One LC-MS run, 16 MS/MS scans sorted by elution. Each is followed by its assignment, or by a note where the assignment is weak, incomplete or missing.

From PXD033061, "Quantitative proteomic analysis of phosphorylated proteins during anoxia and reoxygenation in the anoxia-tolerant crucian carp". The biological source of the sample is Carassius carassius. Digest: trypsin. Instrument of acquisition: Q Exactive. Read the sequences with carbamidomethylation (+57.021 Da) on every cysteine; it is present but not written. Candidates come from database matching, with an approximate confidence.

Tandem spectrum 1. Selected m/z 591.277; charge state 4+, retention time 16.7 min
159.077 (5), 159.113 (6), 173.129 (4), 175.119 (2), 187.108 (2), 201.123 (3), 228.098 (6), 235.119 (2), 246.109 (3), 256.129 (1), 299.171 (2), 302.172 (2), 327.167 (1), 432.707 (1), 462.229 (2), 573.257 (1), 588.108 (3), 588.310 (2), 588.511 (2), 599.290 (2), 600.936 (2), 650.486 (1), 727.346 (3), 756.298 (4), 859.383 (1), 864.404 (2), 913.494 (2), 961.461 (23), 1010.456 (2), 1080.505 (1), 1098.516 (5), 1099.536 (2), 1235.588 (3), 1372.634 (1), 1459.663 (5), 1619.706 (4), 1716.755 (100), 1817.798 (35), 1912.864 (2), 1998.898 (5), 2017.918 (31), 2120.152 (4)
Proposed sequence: SASVSLTPCSHHHPHQHSAER (firm)
What each peak is: 159.077 [b2] | 159.113 [internal-SV-CO] | 173.129 [internal-SL-CO] | 175.119 [y1] | 187.108 [internal-SV] | 201.123 [internal-SL] | 228.098 [b3-H2O] | 235.119 [internal-HP] | 246.109 [b3] | 302.172 [internal-SLT] | 327.167 [b4-H2O] | 432.707 [y7++] | 462.229 [y4] | 599.290 [y5] | 727.346 [y6] | 756.298 [internal-PCSHHH] | 864.404 [y7] | 961.461 [y8] | 1080.505 [y9-H2O] | 1098.516 [y9] | 1235.588 [y10] | 1372.634 [y11] | 1459.663 [y12] | 1619.706 [y13] | 1716.755 [y14] | 1817.798 [y15] | 1912.864 [y16-H2O] | 2017.918 [y17]

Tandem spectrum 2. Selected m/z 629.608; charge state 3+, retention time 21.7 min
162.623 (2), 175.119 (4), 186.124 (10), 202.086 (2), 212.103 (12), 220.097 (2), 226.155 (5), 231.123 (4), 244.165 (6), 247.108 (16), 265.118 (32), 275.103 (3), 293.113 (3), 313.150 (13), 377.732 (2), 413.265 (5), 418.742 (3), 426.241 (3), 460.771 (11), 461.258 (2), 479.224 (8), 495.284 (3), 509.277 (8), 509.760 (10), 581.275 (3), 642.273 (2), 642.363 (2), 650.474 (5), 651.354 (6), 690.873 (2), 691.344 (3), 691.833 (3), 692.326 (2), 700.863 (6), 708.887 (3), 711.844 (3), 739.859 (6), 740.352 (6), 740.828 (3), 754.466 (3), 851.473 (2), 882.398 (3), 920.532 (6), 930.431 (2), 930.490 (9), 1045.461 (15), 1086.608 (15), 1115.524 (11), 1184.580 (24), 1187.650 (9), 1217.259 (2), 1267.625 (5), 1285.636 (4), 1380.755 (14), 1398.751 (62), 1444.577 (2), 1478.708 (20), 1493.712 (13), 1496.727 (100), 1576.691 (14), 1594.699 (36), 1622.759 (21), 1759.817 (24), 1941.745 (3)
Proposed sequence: EYPNTPS(ph)PS(ph)PERKPK (fair) or EYPNT(ph)PSPS(ph)PERKPK (speculative)
The fragments leave the site open.
What each peak is for the first candidate: 226.155 [y2-H2O] | 244.165 [y2] | 265.118 [a2] | 275.103 [b2-H2O] | 293.113 [b2] | 313.150 [internal-PNT] | 377.732 [y6++] | 460.771 [y8-H3PO4++] | 509.760 [y8++] | 920.532 [y8-H3PO4] | 1184.580 [y10-H3PO4] | 1285.636 [y11-H3PO4] | 1496.727 [y13-H3PO4] | 1576.691 [y13-H2O] | 1594.699 [y13]

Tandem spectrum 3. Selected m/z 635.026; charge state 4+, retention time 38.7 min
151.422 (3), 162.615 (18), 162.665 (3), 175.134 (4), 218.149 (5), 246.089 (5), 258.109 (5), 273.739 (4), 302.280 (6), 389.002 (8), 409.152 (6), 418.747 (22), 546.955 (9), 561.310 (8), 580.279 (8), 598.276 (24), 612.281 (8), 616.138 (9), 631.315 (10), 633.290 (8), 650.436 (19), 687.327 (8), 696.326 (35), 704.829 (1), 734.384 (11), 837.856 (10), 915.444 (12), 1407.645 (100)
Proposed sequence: MNYTAEQEYPDLSQHNNHM(ox)AK (good)
What each peak is: 218.149 [y2] | 246.089 [b2] | 409.152 [b3] | 598.276 [y10++] | 1407.645 [y12]

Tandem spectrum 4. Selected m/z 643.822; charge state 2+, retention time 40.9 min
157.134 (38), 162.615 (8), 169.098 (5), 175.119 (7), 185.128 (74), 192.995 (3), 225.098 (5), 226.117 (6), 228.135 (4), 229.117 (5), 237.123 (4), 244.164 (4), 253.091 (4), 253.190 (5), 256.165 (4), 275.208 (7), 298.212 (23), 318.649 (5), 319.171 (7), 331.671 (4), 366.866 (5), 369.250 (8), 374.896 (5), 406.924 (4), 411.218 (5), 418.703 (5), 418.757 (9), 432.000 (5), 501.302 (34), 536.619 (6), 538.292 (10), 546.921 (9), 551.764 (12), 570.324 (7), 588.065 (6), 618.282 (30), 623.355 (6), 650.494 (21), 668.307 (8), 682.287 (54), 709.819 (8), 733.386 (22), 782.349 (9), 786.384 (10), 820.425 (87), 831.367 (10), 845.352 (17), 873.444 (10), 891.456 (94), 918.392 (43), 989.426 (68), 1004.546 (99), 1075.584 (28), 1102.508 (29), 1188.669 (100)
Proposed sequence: IALASYS(ph)PEKK (firm)
What each peak is: 157.134 [a2] | 185.128 [b2] | 256.165 [internal-ALA] | 275.208 [y2] | 298.212 [b3] | 369.250 [b4] | 501.302 [y4] | 538.292 [y10-H3PO4++] | 551.764 [y9++] | 570.324 [y5-H3PO4] | 668.307 [y5] | 733.386 [y6-H3PO4] | 820.425 [y7-H3PO4] | 831.367 [y6] | 891.456 [y8-H3PO4] | 918.392 [y7] | 989.426 [y8] | 1004.546 [y9-H3PO4] | 1075.584 [y10-H3PO4] | 1102.508 [y9]

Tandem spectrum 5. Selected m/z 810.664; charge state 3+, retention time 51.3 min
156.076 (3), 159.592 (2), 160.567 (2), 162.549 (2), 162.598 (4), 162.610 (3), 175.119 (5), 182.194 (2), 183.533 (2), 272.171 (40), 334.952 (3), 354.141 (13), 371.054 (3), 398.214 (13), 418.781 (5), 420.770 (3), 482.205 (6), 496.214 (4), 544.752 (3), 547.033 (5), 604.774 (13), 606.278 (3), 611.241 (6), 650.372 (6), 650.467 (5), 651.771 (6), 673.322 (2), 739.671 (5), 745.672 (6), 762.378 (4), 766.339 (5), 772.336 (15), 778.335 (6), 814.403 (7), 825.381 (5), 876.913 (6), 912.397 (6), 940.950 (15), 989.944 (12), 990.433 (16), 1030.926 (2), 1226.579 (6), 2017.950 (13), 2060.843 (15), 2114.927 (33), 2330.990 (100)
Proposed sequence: TDHGAEIVCRS(ph)PDISTDGS(ph)PR (good)
What each peak is: 175.119 [y1] | 272.171 [y2] | 354.141 [b3] | 398.214 [y4-H3PO4] | 482.205 [b5] | 604.774 [b11-H3PO4++] | 611.241 [b6] | 814.403 [y8-H3PO4] | 912.397 [y8] | 989.944 [y18-H3PO4++] | 1030.926 [b19-H3PO4++] | 2060.843 [b19-H3PO4]

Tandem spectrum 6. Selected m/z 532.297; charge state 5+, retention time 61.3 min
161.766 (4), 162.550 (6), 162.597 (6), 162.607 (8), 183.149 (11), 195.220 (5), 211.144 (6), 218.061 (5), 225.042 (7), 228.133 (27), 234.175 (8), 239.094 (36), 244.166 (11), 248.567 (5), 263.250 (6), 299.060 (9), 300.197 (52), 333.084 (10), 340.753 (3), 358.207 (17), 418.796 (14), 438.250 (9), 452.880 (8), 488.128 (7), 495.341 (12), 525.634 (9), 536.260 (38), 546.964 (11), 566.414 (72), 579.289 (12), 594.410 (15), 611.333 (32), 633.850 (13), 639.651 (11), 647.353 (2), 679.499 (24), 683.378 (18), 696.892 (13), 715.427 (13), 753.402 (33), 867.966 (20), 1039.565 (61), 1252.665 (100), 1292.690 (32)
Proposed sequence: RKPLVLCGDLNVAHQEIDLKNPK (good)
What each peak is: 244.166 [y2] | 300.197 [y5++] | 333.084 [internal-CGD] | 358.207 [y3] | 495.341 [b4] | 566.414 [a5] | 594.410 [b5] | 611.333 [y10++] | 633.850 [b11++] | 683.378 [b12++] | 753.402 [y13++] | 1039.565 [b9] | 1292.690 [y11]

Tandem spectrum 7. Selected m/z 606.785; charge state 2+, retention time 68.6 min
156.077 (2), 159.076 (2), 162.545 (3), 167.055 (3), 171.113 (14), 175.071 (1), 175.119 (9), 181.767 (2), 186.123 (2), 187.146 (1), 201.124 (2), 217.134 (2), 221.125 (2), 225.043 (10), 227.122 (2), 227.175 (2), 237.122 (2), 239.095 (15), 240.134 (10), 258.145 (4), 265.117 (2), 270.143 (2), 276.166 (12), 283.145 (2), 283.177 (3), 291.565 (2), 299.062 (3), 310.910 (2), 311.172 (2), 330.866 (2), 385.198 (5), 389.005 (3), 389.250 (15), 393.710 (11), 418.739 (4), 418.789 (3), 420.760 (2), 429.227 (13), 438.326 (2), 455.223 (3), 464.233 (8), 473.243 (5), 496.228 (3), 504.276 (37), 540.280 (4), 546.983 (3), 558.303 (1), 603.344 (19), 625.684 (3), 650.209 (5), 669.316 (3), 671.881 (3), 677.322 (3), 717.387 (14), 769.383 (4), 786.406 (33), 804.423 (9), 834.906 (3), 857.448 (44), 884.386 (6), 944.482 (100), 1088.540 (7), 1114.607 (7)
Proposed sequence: GLSAS(ph)NVDLTR (firm)
What each peak is: 159.076 [internal-SA] | 171.113 [b2] | 175.119 [y1] | 201.124 [internal-LS] | 240.134 [b3-H2O] | 258.145 [b3] | 276.166 [y2] | 311.172 [b4-H2O] | 389.250 [y3] | 393.710 [y7-H3PO4++] | 429.227 [y8-H3PO4++] | 504.276 [y4] | 603.344 [y5] | 717.387 [y6] | 786.406 [y7-H3PO4] | 857.448 [y8-H3PO4] | 884.386 [y7] | 944.482 [y9-H3PO4]

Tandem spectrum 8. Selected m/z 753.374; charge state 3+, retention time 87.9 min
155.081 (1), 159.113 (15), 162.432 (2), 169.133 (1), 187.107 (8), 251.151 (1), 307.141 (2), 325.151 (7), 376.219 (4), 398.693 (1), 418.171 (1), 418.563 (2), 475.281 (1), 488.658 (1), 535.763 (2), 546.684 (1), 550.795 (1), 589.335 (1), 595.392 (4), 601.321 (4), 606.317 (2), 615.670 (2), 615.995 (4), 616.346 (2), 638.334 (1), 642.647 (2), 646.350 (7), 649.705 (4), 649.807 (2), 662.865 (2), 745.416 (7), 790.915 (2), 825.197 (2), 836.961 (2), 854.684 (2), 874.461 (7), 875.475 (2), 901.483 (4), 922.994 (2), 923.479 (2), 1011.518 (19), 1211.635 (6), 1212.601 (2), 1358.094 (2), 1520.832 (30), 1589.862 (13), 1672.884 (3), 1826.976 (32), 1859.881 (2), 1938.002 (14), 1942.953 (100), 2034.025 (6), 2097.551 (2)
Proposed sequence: SVEPGTS(ph)PVISIHEVGNVGATK (good) or SVEPGT(ph)SPVISIHEVGNVGATK (speculative)
The fragments leave the site open.
What each peak is for the first candidate: 155.081 [internal-PG] | 159.113 [a2] | 187.107 [b2] | 251.151 [internal-IH] | 376.219 [y4] | 475.281 [y5] | 589.335 [y6] | 606.317 [y12++] | 646.350 [y7] | 662.865 [y13++] | 745.416 [y8] | 874.461 [y9] | 922.994 [y19-H3PO4++] | 1011.518 [y10] | 1211.635 [y12] | 1520.832 [y15] | 1589.862 [y16-H3PO4] | 1942.953 [y19]

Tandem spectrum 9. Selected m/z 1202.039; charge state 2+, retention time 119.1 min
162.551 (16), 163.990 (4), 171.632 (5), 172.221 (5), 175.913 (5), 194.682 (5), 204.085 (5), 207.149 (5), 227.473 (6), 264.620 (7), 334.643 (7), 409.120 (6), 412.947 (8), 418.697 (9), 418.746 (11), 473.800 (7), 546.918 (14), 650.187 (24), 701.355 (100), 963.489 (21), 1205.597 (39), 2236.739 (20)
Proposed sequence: QNSATES(ph)AESIEIYVPEAQTR (speculative) or QNSATESAES(ph)IEIYVPEAQTR (speculative) or QNS(ph)ATESAESIEIYVPEAQTR (speculative) or QNSAT(ph)ESAESIEIYVPEAQTR (speculative)
The fragments leave the site open.
What each peak is for the first candidate: 701.355 [y6] | 963.489 [y8] | 1205.597 [y10]

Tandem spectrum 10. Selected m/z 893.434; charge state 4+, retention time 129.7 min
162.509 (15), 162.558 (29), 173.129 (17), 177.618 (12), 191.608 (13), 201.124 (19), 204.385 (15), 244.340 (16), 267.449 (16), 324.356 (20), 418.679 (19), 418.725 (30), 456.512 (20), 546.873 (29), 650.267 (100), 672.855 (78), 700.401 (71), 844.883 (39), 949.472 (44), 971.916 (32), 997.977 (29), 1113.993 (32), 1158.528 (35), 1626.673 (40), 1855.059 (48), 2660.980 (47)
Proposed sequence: SLSSSLDRDKESAISLCDFDLRPPT(ph)PIDLSR (tentative)
What each peak is: 173.129 [a2] | 201.124 [b2] | 672.855 [y11++] | 700.401 [y6] | 997.977 [y16++]

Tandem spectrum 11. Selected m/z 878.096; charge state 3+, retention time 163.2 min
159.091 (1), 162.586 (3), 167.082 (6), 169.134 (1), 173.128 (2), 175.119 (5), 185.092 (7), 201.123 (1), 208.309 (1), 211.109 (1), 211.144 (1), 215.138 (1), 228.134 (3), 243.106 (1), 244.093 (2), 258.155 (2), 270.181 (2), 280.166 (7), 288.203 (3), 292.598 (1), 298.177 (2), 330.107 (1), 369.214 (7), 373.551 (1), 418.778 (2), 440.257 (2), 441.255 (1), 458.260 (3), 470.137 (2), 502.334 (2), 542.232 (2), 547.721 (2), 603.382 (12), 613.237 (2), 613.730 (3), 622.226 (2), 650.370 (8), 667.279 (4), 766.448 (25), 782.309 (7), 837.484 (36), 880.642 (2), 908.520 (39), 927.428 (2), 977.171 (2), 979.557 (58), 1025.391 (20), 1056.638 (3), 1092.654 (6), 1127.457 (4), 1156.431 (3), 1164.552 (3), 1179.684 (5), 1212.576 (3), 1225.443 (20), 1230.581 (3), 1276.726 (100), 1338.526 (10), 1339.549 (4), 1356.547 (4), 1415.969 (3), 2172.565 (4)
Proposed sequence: TRS(ph)LEDNEMSLPSIAAAYTTILR (firm)
What each peak is: 167.082 [internal-PS-H2O] | 173.128 [internal-SL-CO] | 175.119 [y1] | 185.092 [internal-PS] | 201.123 [internal-SL] | 211.144 [internal-LP] | 215.138 [internal-TI] | 244.093 [internal-NE] | 258.155 [b2] | 280.166 [internal-SLP-H2O] | 288.203 [y2] | 298.177 [internal-SLP] | 369.214 [internal-PSIA] | 440.257 [b4-H3PO4] | 502.334 [y4] | 603.382 [y5] | 613.237 [b10-H2O++] | 613.730 [b10-NH3++] | 667.279 [b5] | 766.448 [y6] | 782.309 [b6] | 837.484 [y7] | 908.520 [y8] | 979.557 [y9] | 1025.391 [b8] | 1156.431 [b9] | 1179.684 [y11] | 1225.443 [b10-H2O] | 1276.726 [y12] | 1338.526 [b11-H2O] | 1356.547 [b11]

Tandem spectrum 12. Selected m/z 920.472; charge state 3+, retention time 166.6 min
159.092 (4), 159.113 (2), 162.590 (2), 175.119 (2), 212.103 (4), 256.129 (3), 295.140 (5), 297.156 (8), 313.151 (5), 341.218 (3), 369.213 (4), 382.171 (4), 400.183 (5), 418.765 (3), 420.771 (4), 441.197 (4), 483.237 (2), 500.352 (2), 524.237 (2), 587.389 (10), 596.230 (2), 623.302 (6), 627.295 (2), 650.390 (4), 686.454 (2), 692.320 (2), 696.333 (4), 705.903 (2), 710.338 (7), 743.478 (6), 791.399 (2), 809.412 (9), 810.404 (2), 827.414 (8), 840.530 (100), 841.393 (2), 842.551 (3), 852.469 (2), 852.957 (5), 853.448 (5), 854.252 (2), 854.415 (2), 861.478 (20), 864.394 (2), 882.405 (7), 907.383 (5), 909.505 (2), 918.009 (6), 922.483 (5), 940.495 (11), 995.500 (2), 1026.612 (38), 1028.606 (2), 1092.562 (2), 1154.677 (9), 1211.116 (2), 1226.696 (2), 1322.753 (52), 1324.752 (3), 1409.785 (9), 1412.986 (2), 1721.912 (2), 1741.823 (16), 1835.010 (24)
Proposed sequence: S(ph)VSIEETVLPNTSPAQWPGVSVLLR (fair) or SVS(ph)IEETVLPNTSPAQWPGVSVLLR (speculative)
The fragments leave the site open.
What each peak is for the first candidate: 159.092 [immonium W] | 175.119 [y1] | 212.103 [internal-PN] | 256.129 [b3-H3PO4] | 295.140 [internal-PNT-H2O] | 297.156 [internal-PAQ] | 313.151 [internal-PNT] | 369.213 [b4-H3PO4] | 400.183 [internal-PNTS] | 420.771 [y8++] | 483.237 [internal-PAQW] | 500.352 [y4] | 587.389 [y5] | 596.230 [b5] | 627.295 [b6-H3PO4] | 686.454 [y6] | 743.478 [y7] | 827.414 [b8-H3PO4] | 840.530 [y8] | 852.469 [y16-H2O++] | 852.957 [y16-NH3++] | 861.478 [y16++] | 907.383 [b8-H2O] | 909.505 [y17-NH3++] | 918.009 [y17++] | 940.495 [b9-H3PO4] | 1026.612 [y9] | 1154.677 [y10] | 1322.753 [y12] | 1409.785 [y13] | 1721.912 [y16] | 1835.010 [y17]

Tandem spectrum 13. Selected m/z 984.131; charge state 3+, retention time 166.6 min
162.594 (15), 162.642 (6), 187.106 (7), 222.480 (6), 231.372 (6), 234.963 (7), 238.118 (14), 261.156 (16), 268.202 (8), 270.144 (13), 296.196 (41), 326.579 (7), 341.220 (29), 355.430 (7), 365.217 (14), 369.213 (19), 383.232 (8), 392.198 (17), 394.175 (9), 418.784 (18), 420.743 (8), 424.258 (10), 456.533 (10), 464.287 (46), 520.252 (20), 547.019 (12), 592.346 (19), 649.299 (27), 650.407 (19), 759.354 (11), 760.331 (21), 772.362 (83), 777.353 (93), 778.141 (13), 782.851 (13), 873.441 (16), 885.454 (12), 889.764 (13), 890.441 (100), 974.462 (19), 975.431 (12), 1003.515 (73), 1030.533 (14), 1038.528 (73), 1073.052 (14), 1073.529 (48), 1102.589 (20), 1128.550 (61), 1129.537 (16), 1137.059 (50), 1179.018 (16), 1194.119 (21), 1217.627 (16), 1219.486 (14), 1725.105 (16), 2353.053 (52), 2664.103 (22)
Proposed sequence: VSS(ph)LLQS(ph)PSFREELDVLIQEQMNK (good) or VS(ph)SLLQS(ph)PSFREELDVLIQEQMNK (speculative)
The fragments leave the site open.
What each peak is for the first candidate: 187.106 [b2] | 261.156 [y2] | 369.213 [b4-H3PO4] | 392.198 [y3] | 394.175 [internal-S(ph)LL] | 520.252 [y4] | 649.299 [y5] | 759.354 [y6-H2O] | 760.331 [y6-NH3] | 777.353 [y6] | 890.441 [y7] | 1003.515 [y8] | 1038.528 [y17++] | 1073.052 [y18-H3PO4++] | 1102.589 [y9] | 1137.059 [y19-H3PO4++] | 1217.627 [y10] | 2353.053 [y19-H2O]

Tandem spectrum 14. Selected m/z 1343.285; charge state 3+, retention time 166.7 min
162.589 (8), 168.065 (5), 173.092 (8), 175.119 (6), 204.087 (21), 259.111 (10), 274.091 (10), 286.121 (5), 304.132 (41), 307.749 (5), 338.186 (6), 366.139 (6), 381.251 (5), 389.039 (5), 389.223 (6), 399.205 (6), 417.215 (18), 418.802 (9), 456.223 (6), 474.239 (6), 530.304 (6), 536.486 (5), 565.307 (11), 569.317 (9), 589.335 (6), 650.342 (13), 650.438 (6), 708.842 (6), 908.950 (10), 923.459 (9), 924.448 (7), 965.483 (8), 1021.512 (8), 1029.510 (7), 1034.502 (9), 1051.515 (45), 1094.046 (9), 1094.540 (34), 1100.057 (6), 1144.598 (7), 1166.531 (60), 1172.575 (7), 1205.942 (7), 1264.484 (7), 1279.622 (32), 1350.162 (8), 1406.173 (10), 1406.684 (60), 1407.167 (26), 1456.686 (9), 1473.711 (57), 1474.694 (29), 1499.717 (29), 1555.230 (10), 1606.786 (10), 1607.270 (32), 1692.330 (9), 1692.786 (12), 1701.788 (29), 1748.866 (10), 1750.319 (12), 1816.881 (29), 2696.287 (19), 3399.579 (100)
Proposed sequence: TAMLLGMSQWNS(ph)NDLVEQIETLGHIDQTQENLYR (fair) or TAMLLGMS(ph)QWNSNDLVEQIETLGHIDQTQENLYR (speculative)
The fragments leave the site open.
What each peak is for the first candidate: 173.092 [b2] | 175.119 [y1] | 286.121 [b3-H2O] | 304.132 [b3] | 338.186 [y2] | 389.223 [a4] | 399.205 [b4-H2O] | 417.215 [b4] | 530.304 [b5] | 565.307 [y4] | 569.317 [b6-H2O] | 708.842 [y11++] | 908.950 [y15++] | 923.459 [y7] | 965.483 [y16++] | 1029.510 [y17++] | 1034.502 [y8-NH3] | 1051.515 [y8] | 1094.046 [y18++] | 1166.531 [y9] | 1279.622 [y10] | 1406.173 [y24-H3PO4++] | 1456.686 [y12-NH3] | 1473.711 [y12] | 1606.786 [y27-H3PO4++] | 1816.881 [y15]

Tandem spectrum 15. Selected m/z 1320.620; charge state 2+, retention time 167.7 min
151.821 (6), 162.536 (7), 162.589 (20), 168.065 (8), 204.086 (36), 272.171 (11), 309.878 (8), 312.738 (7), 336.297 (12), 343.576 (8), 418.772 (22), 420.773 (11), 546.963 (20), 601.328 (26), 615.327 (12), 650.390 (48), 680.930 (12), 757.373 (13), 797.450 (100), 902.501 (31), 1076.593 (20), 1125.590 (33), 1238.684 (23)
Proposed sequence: S(ph)SSSEIS(ph)PPALSVIGEAAPVSLEPR (speculative) or SSSSEIS(ph)PPALS(ph)VIGEAAPVSLEPR (speculative) or S(ph)SSSEISPPALS(ph)VIGEAAPVSLEPR (speculative) or SSSS(ph)EIS(ph)PPALSVIGEAAPVSLEPR (speculative)
The fragments leave the site open.
What each peak is for the first candidate: 272.171 [y2] | 601.328 [y5] | 797.450 [y7] | 1125.590 [y11] | 1238.684 [y12]

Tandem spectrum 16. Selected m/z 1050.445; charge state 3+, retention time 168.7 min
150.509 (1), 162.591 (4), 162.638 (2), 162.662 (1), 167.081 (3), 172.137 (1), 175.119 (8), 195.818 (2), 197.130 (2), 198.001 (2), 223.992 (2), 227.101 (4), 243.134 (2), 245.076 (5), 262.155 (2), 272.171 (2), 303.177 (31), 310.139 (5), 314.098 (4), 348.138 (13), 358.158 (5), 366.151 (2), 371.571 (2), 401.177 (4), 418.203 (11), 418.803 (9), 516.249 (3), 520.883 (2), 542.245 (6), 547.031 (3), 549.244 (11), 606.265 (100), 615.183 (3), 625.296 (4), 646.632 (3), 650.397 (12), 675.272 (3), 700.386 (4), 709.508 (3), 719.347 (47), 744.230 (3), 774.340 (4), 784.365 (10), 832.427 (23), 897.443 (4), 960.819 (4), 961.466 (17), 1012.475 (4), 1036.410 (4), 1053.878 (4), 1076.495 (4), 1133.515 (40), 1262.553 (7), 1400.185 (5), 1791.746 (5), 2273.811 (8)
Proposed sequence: MSFPETVDEILDVS(ph)EDEGDELLGMDGAR (good)
What each peak is: 175.119 [y1] | 227.101 [internal-PE] | 243.134 [internal-EI] | 245.076 [internal-DE] | 303.177 [y3] | 348.138 [b3-H2O] | 358.158 [internal-DEI] | 366.151 [b3] | 401.177 [y4-NH3] | 418.203 [y4] | 542.245 [internal-PETVD] | 549.244 [y5] | 606.265 [y6] | 675.272 [b6-H2O] | 719.347 [y7] | 774.340 [b7-H2O] | 832.427 [y8] | 961.466 [y9] | 1036.410 [b9] | 1076.495 [y10] | 1133.515 [y11] | 1262.553 [y12]